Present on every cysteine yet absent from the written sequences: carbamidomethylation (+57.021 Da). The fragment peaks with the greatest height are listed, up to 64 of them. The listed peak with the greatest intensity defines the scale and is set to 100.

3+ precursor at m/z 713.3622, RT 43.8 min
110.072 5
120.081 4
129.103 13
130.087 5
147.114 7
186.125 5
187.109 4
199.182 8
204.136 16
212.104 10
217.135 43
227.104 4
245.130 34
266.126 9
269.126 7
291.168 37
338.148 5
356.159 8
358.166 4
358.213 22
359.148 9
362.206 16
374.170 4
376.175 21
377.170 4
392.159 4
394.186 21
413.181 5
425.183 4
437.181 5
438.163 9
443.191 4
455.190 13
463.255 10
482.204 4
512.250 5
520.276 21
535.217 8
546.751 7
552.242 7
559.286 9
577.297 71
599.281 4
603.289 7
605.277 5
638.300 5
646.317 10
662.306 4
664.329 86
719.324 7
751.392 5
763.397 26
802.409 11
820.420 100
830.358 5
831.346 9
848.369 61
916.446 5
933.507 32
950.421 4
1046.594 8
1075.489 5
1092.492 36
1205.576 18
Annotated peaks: y1 = 147.114; y2 = 204.136; y3 = 291.168; y4 = 362.206; y5 = 463.255; y6 = 520.276; y7 = 577.297; y8 = 664.329; y9 = 763.397; y10 = 820.420; y11 = 933.507; y12 = 1046.594; b2 = 266.126; b3 = 394.186; b5 = 605.277; b6 = 662.306; b7 = 719.324; b8 = 848.369; b10 = 1092.492; b10++ = 546.751; b11 = 1205.576; b11++ = 603.289; y1-H2O = 129.103; y1-NH3 = 130.087; y2-H2O = 186.125; y2-NH3 = 187.109; y7-H2O = 559.286; y8-H2O = 646.317; y10-H2O = 802.409; b3-H2O = 376.175; b8-H2O = 830.358; b8-NH3 = 831.346; internal-PN = 212.104; internal-PF-CO = 217.135; internal-EP = 227.104; internal-PF = 245.130; internal-PNG = 269.126; internal-PFL = 358.213; internal-EPF = 374.170; internal-PNGGE = 455.190; internal-PNGGEP = 552.242; imm. H = 110.072; imm. F = 120.081
Likeliest peptide: HQQPNGGEPFLIGVSGGTASGK, 0.99
Mods: none
Formula: C92H144N28O31
Share of listed intensity explained: 88%
Bonds covered: 18 of 21
From protein: Uridine-cytidine kinase 2 (UCK2, Q9BZX2)
Order not shown by the fragments: H1-Q2, P4-N5, P9-F10

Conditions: Sample origin: Homo sapiens. Method used for fragmentation: HCD.